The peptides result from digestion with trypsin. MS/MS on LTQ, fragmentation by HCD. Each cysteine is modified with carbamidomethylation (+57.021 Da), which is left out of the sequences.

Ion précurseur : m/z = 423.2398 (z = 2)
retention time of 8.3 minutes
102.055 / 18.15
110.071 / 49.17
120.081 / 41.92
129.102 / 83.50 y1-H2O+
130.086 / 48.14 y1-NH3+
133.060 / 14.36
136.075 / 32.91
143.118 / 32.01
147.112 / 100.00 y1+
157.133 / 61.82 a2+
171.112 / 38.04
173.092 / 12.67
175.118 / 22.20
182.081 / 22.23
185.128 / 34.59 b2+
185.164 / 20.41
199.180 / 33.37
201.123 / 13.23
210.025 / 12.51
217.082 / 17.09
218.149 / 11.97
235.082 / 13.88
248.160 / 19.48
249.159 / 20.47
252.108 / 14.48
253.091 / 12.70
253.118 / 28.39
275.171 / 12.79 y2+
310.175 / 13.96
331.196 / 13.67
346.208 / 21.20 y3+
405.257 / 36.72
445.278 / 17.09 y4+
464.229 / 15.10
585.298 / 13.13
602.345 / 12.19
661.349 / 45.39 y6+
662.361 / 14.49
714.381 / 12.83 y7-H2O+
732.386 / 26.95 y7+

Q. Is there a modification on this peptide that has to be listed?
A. No, nothing to report.

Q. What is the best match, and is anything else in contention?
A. LATDVAQK
Conf.: 99%

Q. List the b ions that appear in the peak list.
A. b2.